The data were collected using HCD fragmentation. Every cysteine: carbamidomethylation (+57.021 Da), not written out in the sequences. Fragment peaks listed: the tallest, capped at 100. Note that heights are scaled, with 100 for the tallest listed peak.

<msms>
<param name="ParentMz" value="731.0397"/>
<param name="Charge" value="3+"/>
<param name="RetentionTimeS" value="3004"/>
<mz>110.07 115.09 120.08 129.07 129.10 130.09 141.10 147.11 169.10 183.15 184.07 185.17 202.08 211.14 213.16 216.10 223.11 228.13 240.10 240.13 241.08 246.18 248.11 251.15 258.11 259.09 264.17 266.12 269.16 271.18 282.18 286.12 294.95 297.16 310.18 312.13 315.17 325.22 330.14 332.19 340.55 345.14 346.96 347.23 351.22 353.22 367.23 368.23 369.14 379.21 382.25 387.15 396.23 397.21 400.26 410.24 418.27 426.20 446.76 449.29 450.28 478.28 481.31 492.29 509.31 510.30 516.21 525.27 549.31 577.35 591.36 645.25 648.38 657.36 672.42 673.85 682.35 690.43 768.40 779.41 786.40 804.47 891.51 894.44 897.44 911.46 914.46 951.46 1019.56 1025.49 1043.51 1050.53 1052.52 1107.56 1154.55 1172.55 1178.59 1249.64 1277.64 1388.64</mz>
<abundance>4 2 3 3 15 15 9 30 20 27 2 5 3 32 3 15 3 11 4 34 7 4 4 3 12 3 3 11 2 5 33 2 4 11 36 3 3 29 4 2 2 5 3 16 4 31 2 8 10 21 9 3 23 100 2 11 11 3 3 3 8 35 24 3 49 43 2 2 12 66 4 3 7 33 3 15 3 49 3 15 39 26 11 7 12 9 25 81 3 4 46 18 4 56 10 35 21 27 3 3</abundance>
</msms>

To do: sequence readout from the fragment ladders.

The neutral mass calculated from the precursor m/z 731.0397 and charge 3+ is 2190.097 Da.

We read the y series from the C-terminus, starting from water plus a proton (19.018):
y1 147.11: +128.09 = K
y2 310.18: +163.07 = Y
y3 397.21: +87.03 = S
y4 510.30: +113.09 = L/I
y5 657.36: +147.06 = F
y6 786.40: +129.04 = E
y7 914.46: +128.06 = Q
y8 1043.51: +129.05 = E
y9 1172.55: +129.04 = E
From the final y ion to the whole peptide (MH+): 1018.55 = a stretch that the mass alone does not identify

Reading the b ions from the N-terminus, with a proton (1.007) as the start:
b 129.07: +128.06 = a gap (could be Q, or A + G, in either order)
b 266.12: +137.05 = H
b 379.21: +113.09 = L/I
b 478.28: +99.07 = V
b 577.35: +99.07 = V
b 690.43: +113.08 = L/I
b 804.47: +114.04 = N
b 891.51: +87.04 = S
b 1019.56: +128.05 = Q
b 1277.64: +258.08 = a gap consistent with E + E

These steps get as far as <gap 128.06>HLVVLNSQEEQEFLSYK, leaving the gaps open. Each L may be isoleucine.

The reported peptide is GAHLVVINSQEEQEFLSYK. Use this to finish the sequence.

GA accounts for the 128.06 gap (calc. 128.059).
The peptide's calculated mass is 2190.096 Da.

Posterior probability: 99%
Fragment annotation:
y1	147.11
y2	310.18
y3	397.21
y4	510.30
y5	657.36
y6	786.40
y7	914.46
y8	1043.51
y9	1172.55
b2	129.07
b3	266.12
b4	379.21
b5	478.28
b6	577.35
b7	690.43
b8	804.47
b9	891.51
b10	1019.56
b12	1277.64
y1-H2O	129.10
y1-NH3	130.09
y7-NH3	897.44
y8-H2O	1025.49
b3-H2O	248.11
b7-H2O	672.42
a4	351.22
a5	450.28
NS-H2O internal	184.07
LV-CO internal	185.17
NS internal	202.08
LV internal	213.16
SQ internal	216.10
IN internal	228.13
QE-H2O internal	240.10
EE-H2O internal	241.08
HL internal	251.15
QE internal	258.11
EE internal	259.09
INS-H2O internal	297.16
NSQ-H2O internal	312.13
INS internal	315.17
NSQ internal	330.14
SQE internal	345.14
QEE-H2O internal	369.14
QEE internal	387.15
HLVV internal	449.29
imm. H	110.07
imm. F	120.08